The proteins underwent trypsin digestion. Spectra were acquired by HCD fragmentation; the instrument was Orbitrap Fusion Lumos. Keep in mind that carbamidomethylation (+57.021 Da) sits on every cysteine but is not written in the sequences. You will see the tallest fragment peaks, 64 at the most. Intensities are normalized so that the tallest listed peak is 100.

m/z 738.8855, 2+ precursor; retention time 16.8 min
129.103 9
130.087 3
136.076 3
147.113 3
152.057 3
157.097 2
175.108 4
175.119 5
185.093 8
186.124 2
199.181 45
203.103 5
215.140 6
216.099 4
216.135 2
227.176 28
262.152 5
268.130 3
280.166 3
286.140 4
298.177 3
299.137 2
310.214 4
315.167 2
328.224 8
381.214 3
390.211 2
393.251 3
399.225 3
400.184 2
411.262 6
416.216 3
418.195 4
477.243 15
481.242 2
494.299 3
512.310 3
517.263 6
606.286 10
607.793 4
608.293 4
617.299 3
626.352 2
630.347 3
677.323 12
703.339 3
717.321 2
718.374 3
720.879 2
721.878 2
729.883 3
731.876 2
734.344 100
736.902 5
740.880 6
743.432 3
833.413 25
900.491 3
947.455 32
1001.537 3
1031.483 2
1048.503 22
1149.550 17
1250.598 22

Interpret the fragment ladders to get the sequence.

Precursor: m/z 738.8855; charge: 2+; neutral mass: 1475.756 Da.

y ions: C-terminus first, starting mass water plus a proton (19.018):
y1 175.119: +156.101 = R
y2 262.152: +87.033 = S
y3 390.211: +128.059 = Q
y4 477.243: +87.032 = S
y5 606.286: +129.043 = E
y6 677.323: +71.037 = A
y7 734.344: +57.021 = G
y8 833.413: +99.069 = V
y9 947.455: +114.042 = N
y10 1048.503: +101.048 = T
y11 1149.550: +101.047 = T
y12 1250.598: +101.048 = T
Last y ion to MH+: 226.17 = tentatively L/I + L/I

b ions in order from the N-terminus, measured from a proton (1.007):
b2 227.176: +226.169 = tentatively L/I + L/I
b3 328.224: +101.048 = T
b(n) 743.432: +415.208 = a gap, not read here

These steps get as far as (226.169 Da)TTTNVGAESQSR, leaving the gaps open.

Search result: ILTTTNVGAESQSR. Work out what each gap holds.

- IL: calculated 226.168, observed 226.169
The peptide's calculated mass is 1475.758 Da.

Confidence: 99%
Annotation: [(129.103, "VG-CO internal"), (157.097, "VG internal"), (175.108, "TT-CO internal"), (175.119, "y1"), (185.093, "TT-H2O internal"), (199.181, "a2"), (203.103, "TT internal"), (215.140, "LT internal"), (216.099, "TN internal"), (227.176, "b2"), (262.152, "y2"), (310.214, "b3-H2O"), (315.167, "TNV internal"), (328.224, "b3"), (390.211, "y3"), (411.262, "b4-H2O"), (416.216, "TTNV internal"), (418.195, "TTTN internal"), (477.243, "y4"), (512.310, "b5-H2O"), (606.286, "y5"), (626.352, "b6-H2O"), (677.323, "y6"), (717.321, "y7-NH3"), (729.883, "parent-H2O²⁺"), (734.344, "y7"), (743.432, "b7"), (833.413, "y8"), (947.455, "y9"), (1031.483, "y10-NH3"), (1048.503, "y10"), (1149.550, "y11"), (1250.598, "y12")]